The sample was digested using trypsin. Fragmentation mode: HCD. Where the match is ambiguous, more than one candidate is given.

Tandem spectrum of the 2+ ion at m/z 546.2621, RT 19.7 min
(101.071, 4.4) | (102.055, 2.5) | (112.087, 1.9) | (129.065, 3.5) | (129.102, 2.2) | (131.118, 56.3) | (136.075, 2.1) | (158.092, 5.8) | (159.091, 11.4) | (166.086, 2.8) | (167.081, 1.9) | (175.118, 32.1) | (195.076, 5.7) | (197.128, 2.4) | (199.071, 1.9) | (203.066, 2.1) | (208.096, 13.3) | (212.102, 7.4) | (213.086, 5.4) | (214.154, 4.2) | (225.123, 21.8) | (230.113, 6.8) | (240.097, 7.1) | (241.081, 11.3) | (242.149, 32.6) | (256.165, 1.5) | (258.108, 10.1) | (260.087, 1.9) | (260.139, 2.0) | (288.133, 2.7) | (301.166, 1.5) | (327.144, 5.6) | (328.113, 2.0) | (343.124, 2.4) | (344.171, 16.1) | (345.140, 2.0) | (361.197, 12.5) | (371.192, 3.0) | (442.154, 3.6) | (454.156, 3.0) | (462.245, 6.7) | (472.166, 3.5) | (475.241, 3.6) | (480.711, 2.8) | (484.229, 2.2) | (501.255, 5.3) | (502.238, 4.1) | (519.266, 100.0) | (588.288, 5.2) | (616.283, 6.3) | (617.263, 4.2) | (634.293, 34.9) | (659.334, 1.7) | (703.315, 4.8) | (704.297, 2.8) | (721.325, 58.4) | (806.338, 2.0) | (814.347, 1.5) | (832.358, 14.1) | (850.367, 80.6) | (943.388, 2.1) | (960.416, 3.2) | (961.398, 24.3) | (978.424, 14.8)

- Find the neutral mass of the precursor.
  In daltons, 1090.510, from (m/z − 1.00728) × 2.

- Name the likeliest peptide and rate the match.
  IQESN[+0.9840]GTWR, high

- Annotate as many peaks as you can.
  101.071 = Q immonium | 102.055 = E immonium | 112.087 = R-17 immonium | 158.092 = y1-17 | 159.091 = W immonium | 175.118 = y1 | 203.066 = int(SN[+0.9840]) | 214.154 = a2 | 225.123 = b2-17 | 230.113 = int(QE-28) | 240.097 = int(QE-18) | 242.149 = b2 | 258.108 = int(QE) | 260.087 = int(SN[+0.9840]G) | 260.139 = y4(2+) | 288.133 = int(TW) | 344.171 = y2-17 | 345.140 = int(QES) | 361.197 = y2 | 371.192 = b3 | 462.245 = y3 | 480.711 = y8-18(2+) | 501.255 = y4-18 | 502.238 = y4-17 | 519.266 = y4 | 616.283 = y5-18 | 617.263 = y5-17 | 634.293 = y5 | 703.315 = y6-18 | 704.297 = y6-17 | 721.325 = y6 | 832.358 = y7-18 | 850.367 = y7 | 960.416 = y8-18 | 961.398 = y8-17 | 978.424 = y8

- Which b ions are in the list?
  b2 and b3.

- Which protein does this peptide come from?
  Synaptotagmin-like protein 4 (SYTL4, Q96C24), residues 93 to 101.

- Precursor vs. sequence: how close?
  Since the calculated m/z is 546.2594, the error works out to +4.9 ppm.